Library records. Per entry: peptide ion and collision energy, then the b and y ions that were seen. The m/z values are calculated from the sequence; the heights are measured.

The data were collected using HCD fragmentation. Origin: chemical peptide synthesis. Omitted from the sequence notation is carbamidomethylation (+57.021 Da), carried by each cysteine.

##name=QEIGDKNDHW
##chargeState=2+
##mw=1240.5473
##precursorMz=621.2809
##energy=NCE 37
m/e Abund Ion
205.097 29 y1
258.108 70 b2
342.156 79 y2
371.193 9 b3
436.188 18 y7²⁺
457.183 20 y3
492.730 19 y8²⁺
519.236 24 b9²⁺
571.226 28 y4
699.321 38 y5
814.348 19 y6
871.369 100 y7
984.453 56 y8

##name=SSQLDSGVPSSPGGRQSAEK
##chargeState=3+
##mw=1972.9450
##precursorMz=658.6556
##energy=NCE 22
m/e Abund Ion
147.113 2 y1
175.071 5 b2
276.155 1 y2
303.130 20 b3
416.214 20 b4
465.244 2 y9²⁺
508.760 1 y10²⁺
531.241 12 b5
552.276 1 y11²⁺
600.802 84 y12²⁺
618.273 7 b6
650.336 15 y13²⁺
675.294 3 b7
678.847 35 y14²⁺
722.363 53 y15²⁺
770.871 4 b16²⁺
774.363 13 b8
779.876 100 y16²⁺
836.418 58 y17²⁺
900.448 10 y18²⁺
1200.597 2 y12

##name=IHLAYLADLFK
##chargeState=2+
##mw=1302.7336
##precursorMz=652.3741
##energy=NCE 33
m/e Abund Ion
147.113 10 y1
251.150 100 b2
294.181 13 y2
364.234 33 b3
391.732 1 b7²⁺
407.265 13 y3
435.271 6 b4
449.245 1 b8²⁺
522.292 8 y4
527.303 1 y9²⁺
593.329 9 y5
595.832 33 y10²⁺
598.335 6 b5
706.413 8 y6
711.419 3 b6
782.456 2 b7
869.477 15 y7
897.483 11 b8
940.514 39 y8
1010.567 2 b9
1053.598 50 y9
1157.635 1 b10
1190.657 1 y10

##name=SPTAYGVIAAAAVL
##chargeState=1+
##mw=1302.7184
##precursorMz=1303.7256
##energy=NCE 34
m/e Abund Ion
185.092 6 b2
286.140 14 b3
357.177 42 b4
520.240 28 b5
577.262 56 b6
676.330 100 b7
789.414 32 b8
860.451 24 b9
931.488 24 b10
1002.525 11 b11
1073.563 5 b12

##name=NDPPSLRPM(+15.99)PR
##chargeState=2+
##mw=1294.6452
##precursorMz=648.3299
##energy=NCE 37
m/e Abund Ion
175.119 2 y1
230.077 1 b2
272.172 2 y2
327.130 1 b3
393.226 1 y6²⁺
485.269 3 y8²⁺
516.260 3 y4
533.795 100 y9²⁺
872.477 1 y7
969.530 1 y8

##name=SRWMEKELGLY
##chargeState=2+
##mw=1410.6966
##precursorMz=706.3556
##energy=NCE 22
m/e Abund Ion
182.081 14 y1
244.140 10 b2
295.165 9 y2
352.187 6 y3
430.220 2 b3
465.271 5 y4
474.224 5 b7²⁺
530.766 24 b8²⁺
559.277 19 b9²⁺
561.260 13 b4
594.313 4 y5
615.819 100 b10²⁺
690.303 27 b5
722.408 7 y6
818.398 16 b6
851.451 2 y7
947.440 16 b7
1060.524 13 b8
1117.546 10 b9
1168.571 5 y9

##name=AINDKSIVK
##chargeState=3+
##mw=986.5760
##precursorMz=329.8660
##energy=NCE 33
m/e Abund Ion
147.113 100 y1
185.128 8 b2
246.181 31 y2
345.213 9 y6²⁺
359.265 8 y3
402.235 9 y7²⁺
446.297 28 y4
574.392 20 y5
629.325 4 b6
689.419 22 y6
742.409 7 b7
803.462 10 y7